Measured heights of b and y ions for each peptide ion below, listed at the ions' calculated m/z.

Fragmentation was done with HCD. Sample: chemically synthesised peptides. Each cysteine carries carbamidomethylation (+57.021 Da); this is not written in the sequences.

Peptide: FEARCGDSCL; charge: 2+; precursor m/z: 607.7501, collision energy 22
132.102 -> 10 y(1)
277.118 -> 53 b(2)
292.133 -> 45 y(2)
348.155 -> 9 b(3)
361.158 -> 2 b(6)²⁺
379.165 -> 20 y(3)
418.671 -> 5 b(7)²⁺
462.187 -> 14 b(8)²⁺
469.695 -> 4 y(8)²⁺
494.192 -> 3 y(4)
504.257 -> 19 b(4)
534.216 -> 6 y(9)²⁺
542.203 -> 100 b(9)²⁺
551.213 -> 9 y(5)
664.287 -> 9 b(5)
711.244 -> 14 y(6)
721.309 -> 8 b(6)
836.336 -> 37 b(7)
867.345 -> 13 y(7)
923.368 -> 55 b(8)
938.382 -> 67 y(8)
1067.424 -> 8 y(9)
1083.398 -> 22 b(9)

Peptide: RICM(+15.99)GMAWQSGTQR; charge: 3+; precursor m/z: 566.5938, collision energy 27
175.119 -> 10 y(1)
289.133 -> 3 b(4)²⁺
317.644 -> 16 b(5)²⁺
338.672 -> 2 y(6)²⁺
383.164 -> 7 b(6)²⁺
404.225 -> 3 y(3)
418.682 -> 10 b(7)²⁺
431.712 -> 7 y(7)²⁺
461.247 -> 28 y(4)
511.722 -> 9 b(8)²⁺
548.279 -> 100 y(5)
561.261 -> 13 y(10)²⁺
577.258 -> 3 b(4)
619.267 -> 4 b(10)²⁺
634.280 -> 35 b(5)
676.337 -> 59 y(6)
765.320 -> 40 b(6)
836.358 -> 97 b(7)
862.417 -> 30 y(7)
933.454 -> 16 y(8)
1022.437 -> 21 b(8)

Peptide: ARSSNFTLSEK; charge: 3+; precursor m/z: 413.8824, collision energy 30
147.113 -> 41 y(1)
158.092 -> 1 b(3)²⁺
228.146 -> 7 b(2)
238.639 -> 3 y(4)²⁺
258.630 -> 2 b(5)²⁺
276.155 -> 14 y(2)
289.163 -> 1 y(5)²⁺
315.178 -> 3 b(3)
332.164 -> 3 b(6)²⁺
363.187 -> 66 y(3)
382.688 -> 4 b(7)²⁺
402.210 -> 25 b(4)
476.271 -> 63 y(4)
516.253 -> 100 b(5)
547.267 -> 1 b(10)²⁺
577.319 -> 41 y(5)
663.321 -> 26 b(6)
724.388 -> 8 y(6)
764.369 -> 4 b(7)

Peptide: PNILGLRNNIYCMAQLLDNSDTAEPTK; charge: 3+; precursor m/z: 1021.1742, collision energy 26
147.113 -> 8 y(1)
212.103 -> 36 b(2)
248.160 -> 6 y(2)
325.187 -> 37 b(3)
345.213 -> 100 y(3)
438.271 -> 14 b(4)
474.256 -> 15 y(4)
495.293 -> 4 b(5)
496.785 -> 18 b(9)²⁺
545.293 -> 8 y(5)
553.327 -> 21 b(10)²⁺
595.780 -> 1 y(11)²⁺
608.377 -> 4 b(6)
634.859 -> 11 b(11)²⁺
646.341 -> 18 y(6)
652.322 -> 2 y(12)²⁺
714.874 -> 42 b(12)²⁺
716.352 -> 3 y(13)²⁺
751.870 -> 1 y(14)²⁺
761.368 -> 11 y(7)
764.478 -> 7 b(7)
780.395 -> 24 b(13)²⁺
815.913 -> 40 b(14)²⁺
848.400 -> 20 y(8)
878.521 -> 3 b(8)
879.943 -> 75 b(15)²⁺
897.406 -> 1 y(16)²⁺
936.485 -> 40 b(16)²⁺
962.443 -> 33 y(9)
992.564 -> 10 b(9)
993.027 -> 6 b(17)²⁺
1050.540 -> 6 b(18)²⁺
1077.469 -> 83 y(10)
1105.648 -> 33 b(10)
1107.562 -> 1 b(19)²⁺
1151.078 -> 2 b(20)²⁺
1190.554 -> 90 y(11)
1208.591 -> 2 b(21)²⁺
1227.573 -> 2 y(21)²⁺
1259.115 -> 1 b(22)²⁺
1268.711 -> 25 b(11)
1284.115 -> 1 y(22)²⁺
1294.633 -> 2 b(23)²⁺
1303.638 -> 43 y(12)
1312.626 -> 10 y(23)²⁺
1359.155 -> 6 b(24)²⁺
1369.168 -> 5 y(24)²⁺
1425.710 -> 4 y(25)²⁺
1428.742 -> 7 b(12)
1431.696 -> 15 y(13)
1482.731 -> 1 y(26)²⁺
1502.733 -> 14 y(14)
1559.782 -> 6 b(13)
1630.819 -> 12 b(14)
1633.774 -> 5 y(15)
1758.878 -> 4 b(15)
1793.804 -> 3 y(16)
1871.962 -> 2 b(16)
1956.868 -> 1 y(17)

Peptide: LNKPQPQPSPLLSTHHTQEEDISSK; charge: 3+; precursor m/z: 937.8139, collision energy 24
228.134 -> 9 b(2)
234.145 -> 4 y(2)
321.177 -> 7 y(3)
356.229 -> 13 b(3)
434.261 -> 11 y(4)
453.282 -> 3 b(4)
549.288 -> 5 y(5)
581.341 -> 12 b(5)
587.273 -> 6 y(10)²⁺
655.802 -> 6 y(11)²⁺
678.330 -> 4 y(6)
706.326 -> 3 y(12)²⁺
749.842 -> 3 y(13)²⁺
806.452 -> 7 b(7)
819.952 -> 6 b(15)²⁺
888.481 -> 6 b(16)²⁺
911.453 -> 5 y(16)²⁺
935.432 -> 4 y(8)
1003.495 -> 16 y(18)²⁺
1036.479 -> 8 y(9)
1067.524 -> 5 y(19)²⁺
1067.556 -> 5 b(19)²⁺
1116.051 -> 51 y(20)²⁺
1132.077 -> 3 b(20)²⁺
1173.538 -> 8 y(10)
1189.590 -> 14 b(21)²⁺
1228.606 -> 100 y(22)²⁺
1246.132 -> 5 b(22)²⁺
1289.648 -> 4 b(23)²⁺
1333.164 -> 3 b(24)²⁺
1400.790 -> 3 b(13)
1498.677 -> 3 y(13)

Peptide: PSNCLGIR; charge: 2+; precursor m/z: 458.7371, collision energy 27
175.119 -> 11 y(1)
185.092 -> 26 b(2)
288.203 -> 2 y(2)
299.135 -> 6 b(3)
345.224 -> 21 y(3)
366.695 -> 2 y(6)²⁺
410.211 -> 2 y(7)²⁺
458.309 -> 5 y(4)
572.250 -> 3 b(5)
618.339 -> 20 y(5)
732.382 -> 56 y(6)
819.414 -> 100 y(7)

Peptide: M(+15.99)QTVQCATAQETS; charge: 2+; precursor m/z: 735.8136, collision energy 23
207.098 -> 100 y(2)
336.140 -> 61 y(3)
377.149 -> 39 b(3)
464.199 -> 44 y(4)
476.217 -> 38 b(4)
535.236 -> 41 y(5)
604.276 -> 74 b(5)
835.344 -> 43 b(7)
936.391 -> 88 b(8)
1007.428 -> 68 b(9)
1135.487 -> 51 b(10)
1264.530 -> 43 b(11)

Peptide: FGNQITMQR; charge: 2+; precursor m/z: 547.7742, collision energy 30
175.119 -> 12 y(1)
205.097 -> 14 b(2)
268.136 -> 1 y(4)²⁺
303.178 -> 10 y(2)
319.140 -> 12 b(3)
388.708 -> 1 y(6)²⁺
434.218 -> 22 y(3)
445.729 -> 3 y(7)²⁺
447.199 -> 14 b(4)
535.266 -> 100 y(4)
560.283 -> 3 b(5)
648.350 -> 57 y(5)
776.408 -> 24 y(6)
890.451 -> 11 y(7)
947.473 -> 27 y(8)

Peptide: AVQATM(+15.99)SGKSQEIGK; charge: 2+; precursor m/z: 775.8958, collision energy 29
147.113 -> 57 y(1)
171.113 -> 36 b(2)
204.134 -> 81 y(2)
299.171 -> 65 b(3)
317.218 -> 46 y(3)
370.208 -> 25 b(4)
446.261 -> 18 y(4)
471.256 -> 9 b(5)
591.295 -> 19 y(11)²⁺
617.790 -> 24 b(12)²⁺
618.292 -> 8 b(6)
626.814 -> 31 y(12)²⁺
661.352 -> 34 y(6)
690.843 -> 100 y(13)²⁺
740.377 -> 13 y(14)²⁺
846.468 -> 35 y(8)
933.500 -> 55 y(9)
1080.535 -> 29 y(10)
1105.531 -> 8 b(11)
1181.583 -> 56 y(11)
1234.573 -> 31 b(12)
1252.620 -> 54 y(12)
1347.657 -> 22 b(13)

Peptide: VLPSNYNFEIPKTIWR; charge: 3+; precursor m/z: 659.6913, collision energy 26
175.119 -> 1 y(1)
213.160 -> 16 b(2)
361.198 -> 1 y(2)
400.742 -> 9 y(6)²⁺
457.285 -> 3 y(7)²⁺
474.282 -> 1 y(3)
521.806 -> 1 y(8)²⁺
575.330 -> 3 y(4)
595.340 -> 2 y(9)²⁺
652.362 -> 4 y(10)²⁺
703.425 -> 1 y(5)
733.893 -> 7 y(11)²⁺
790.915 -> 12 y(12)²⁺
800.478 -> 17 y(6)
834.431 -> 22 y(13)²⁺
882.957 -> 100 y(14)²⁺
913.562 -> 3 y(7)
939.499 -> 1 y(15)²⁺
1042.604 -> 3 y(8)
1189.673 -> 2 y(9)
1303.716 -> 1 y(10)